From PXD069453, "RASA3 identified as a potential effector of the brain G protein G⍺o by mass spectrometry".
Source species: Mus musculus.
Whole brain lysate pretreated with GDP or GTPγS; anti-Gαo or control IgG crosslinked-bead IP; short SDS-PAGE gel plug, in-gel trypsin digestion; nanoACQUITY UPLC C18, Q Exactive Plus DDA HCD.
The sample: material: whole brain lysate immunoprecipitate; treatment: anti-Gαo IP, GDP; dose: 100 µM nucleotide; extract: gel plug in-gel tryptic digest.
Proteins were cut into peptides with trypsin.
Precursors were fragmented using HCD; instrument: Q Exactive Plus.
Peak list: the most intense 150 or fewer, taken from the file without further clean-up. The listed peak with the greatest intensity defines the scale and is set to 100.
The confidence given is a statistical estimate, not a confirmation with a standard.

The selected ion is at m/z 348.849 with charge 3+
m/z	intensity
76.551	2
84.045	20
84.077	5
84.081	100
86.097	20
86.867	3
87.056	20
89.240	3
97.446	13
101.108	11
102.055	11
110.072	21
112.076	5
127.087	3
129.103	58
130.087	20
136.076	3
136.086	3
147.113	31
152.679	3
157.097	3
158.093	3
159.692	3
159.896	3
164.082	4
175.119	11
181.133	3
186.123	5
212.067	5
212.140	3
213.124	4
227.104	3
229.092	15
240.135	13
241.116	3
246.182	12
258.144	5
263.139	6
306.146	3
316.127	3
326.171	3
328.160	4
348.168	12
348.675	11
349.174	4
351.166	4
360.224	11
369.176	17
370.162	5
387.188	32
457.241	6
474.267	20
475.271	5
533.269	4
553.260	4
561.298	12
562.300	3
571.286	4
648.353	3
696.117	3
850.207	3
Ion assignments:
ion	m/z
Imm-K-NH3	84.08
y1-H2O	129.10
b3	387.19
y1	147.11
y1-NH3	130.09
Imm-N	87.06
Imm-E-H2O	84.05
y4	474.27
b3-H2O	369.18
b2-H2O	240.14
y5	561.30
y2	246.18
y3	360.22
Imm-E	102.06
a1	101.11
y7^3+	263.14
y4-NH3	457.24
b3-NH3	370.16
b2	258.14
y4 isotope	475.27
b5-H2O	553.26
int NNV	328.16
y5 isotope	562.30
int SNN	316.13
b2-NH3	241.12
Best hit: KEEPSNNVK
Confidence: secure, 99%
Intensity explained: 68%; Bond coverage: 7 of 8; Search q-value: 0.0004; Observed mass: 1043.525 Da; Stretches of unproven order: K1-E2